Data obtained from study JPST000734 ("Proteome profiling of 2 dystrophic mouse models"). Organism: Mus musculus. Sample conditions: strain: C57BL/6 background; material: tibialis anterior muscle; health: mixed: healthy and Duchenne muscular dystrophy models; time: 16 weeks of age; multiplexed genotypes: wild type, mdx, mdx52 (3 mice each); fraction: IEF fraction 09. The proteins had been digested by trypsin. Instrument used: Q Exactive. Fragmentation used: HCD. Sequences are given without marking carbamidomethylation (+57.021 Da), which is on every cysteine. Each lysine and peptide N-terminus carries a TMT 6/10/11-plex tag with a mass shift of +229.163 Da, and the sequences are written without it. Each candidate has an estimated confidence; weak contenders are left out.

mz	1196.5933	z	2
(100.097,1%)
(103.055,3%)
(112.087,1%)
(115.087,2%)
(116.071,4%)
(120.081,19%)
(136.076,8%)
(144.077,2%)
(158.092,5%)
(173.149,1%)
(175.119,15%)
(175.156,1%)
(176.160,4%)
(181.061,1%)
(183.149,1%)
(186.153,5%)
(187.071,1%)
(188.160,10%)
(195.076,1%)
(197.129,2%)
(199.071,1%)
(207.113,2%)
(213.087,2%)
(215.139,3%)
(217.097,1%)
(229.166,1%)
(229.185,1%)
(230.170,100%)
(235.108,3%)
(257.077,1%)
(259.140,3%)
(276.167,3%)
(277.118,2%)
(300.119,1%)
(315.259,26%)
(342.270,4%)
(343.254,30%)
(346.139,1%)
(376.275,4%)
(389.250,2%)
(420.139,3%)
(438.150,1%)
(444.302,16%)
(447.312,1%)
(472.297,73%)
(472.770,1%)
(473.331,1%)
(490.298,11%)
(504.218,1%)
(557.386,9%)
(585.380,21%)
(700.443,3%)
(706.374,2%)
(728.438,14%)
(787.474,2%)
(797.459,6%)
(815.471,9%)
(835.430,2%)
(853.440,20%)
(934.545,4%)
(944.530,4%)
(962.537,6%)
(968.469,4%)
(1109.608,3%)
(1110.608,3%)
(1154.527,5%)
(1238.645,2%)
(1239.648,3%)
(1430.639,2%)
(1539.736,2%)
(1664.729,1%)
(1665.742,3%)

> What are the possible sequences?
IEIE(me)SFFEGEDFSETLTR
Probability correct: 90%

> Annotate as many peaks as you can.
imm. R-NH3 (112.087), imm. F (120.081), y(1)-NH3 (158.092), y(1) (175.119), internal EG (187.071), internal TL-H2O (197.129), internal SF-CO (207.113), internal TL (215.139), internal SF-H2O (217.097), tag ion (230.170), internal SF (235.108), y(2)-NH3 (259.140), y(2) (276.167), internal FE (277.118), a(1) (315.259), b(1) (343.254), y(3) (389.250), a(2) (444.302), b(2) (472.297), y(4) (490.298), a(3) (557.386), b(3) (585.380), a(4) (700.443), y(6) (706.374), b(4) (728.438), a(5) (787.474), b(5)-H2O (797.459), b(5) (815.471), y(7)-H2O (835.430), y(7) (853.440), a(6) (934.545), b(6)-H2O (944.530), b(6) (962.537), y(8) (968.469), b(7) (1109.608), b(7) 13C (1110.608), y(10) (1154.527), b(8) (1238.645), b(8) 13C (1239.648), y(12) (1430.639), b(11) (1539.736), y(14) (1664.729)

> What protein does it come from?
Endoplasmic reticulum chaperone BiP (Hspa5, P20029), residues 308 to 325.

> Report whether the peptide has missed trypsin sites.
None were missed.

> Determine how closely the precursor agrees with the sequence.
The calculated m/z comes out at 1196.5915, for an error of +1.5 ppm.